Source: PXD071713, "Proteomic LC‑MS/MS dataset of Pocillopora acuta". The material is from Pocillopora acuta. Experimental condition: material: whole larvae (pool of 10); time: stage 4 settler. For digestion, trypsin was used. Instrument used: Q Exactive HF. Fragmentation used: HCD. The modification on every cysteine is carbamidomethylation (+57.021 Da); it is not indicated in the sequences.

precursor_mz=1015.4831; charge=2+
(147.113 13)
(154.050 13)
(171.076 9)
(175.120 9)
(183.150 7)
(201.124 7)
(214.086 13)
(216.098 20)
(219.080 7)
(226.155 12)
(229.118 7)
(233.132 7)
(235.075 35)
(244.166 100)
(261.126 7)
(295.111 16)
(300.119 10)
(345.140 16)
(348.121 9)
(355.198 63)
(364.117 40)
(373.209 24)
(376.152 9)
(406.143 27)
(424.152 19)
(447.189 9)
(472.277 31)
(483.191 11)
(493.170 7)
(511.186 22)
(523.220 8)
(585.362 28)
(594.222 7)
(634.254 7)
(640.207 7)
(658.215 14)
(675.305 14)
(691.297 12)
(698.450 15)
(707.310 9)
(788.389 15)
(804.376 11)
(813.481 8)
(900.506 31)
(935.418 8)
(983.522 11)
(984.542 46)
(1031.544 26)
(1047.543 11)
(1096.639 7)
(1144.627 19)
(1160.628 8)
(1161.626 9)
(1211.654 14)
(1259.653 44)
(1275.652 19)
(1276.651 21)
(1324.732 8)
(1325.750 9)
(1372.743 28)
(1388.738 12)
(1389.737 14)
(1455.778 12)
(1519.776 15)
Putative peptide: SM[+15.9949]EFM[+15.9949]IDLMSDIIVEPK
Assignment confidence: fair
Could also be: SMEYM[+15.9949]IDLMSDIIVEPK [speculative]
Different peptides fit this precursor.
Neutral mass: 2028.952 Da
Assigned peaks for the first candidate:
y1: 147.113
b2-CH4SO: 171.076
int(ID-CO): 201.124
int(MS): 219.080
y2-H2O: 226.155
int(ID): 229.118
int(M[+15.9949]I-CO): 233.132
b2: 235.075
y2: 244.166
int(M[+15.9949]I): 261.126
int(FM[+15.9949]): 295.111
b3-CH4SO: 300.119
y3-H2O: 355.198
b3: 364.117
y3: 373.209
int(M[+15.9949]ID): 376.152
int(M[+15.9949]EF-H2O): 406.143
int(M[+15.9949]EF): 424.152
b4-CH4SO: 447.189
y4: 472.277
a4: 483.191
b4-H2O: 493.170
b4: 511.186
int(FM[+15.9949]ID): 523.220
y5: 585.362
b5-CH4SO: 594.222
b5-H2O: 640.207
b5: 658.215
y6: 698.450
b6-CH4SO: 707.310
y8: 900.506
b8-CH4SO: 935.418
y9: 1031.544
y10: 1144.627
y11: 1259.653
y12: 1372.743
y13-CH4SO: 1455.778
y13: 1519.776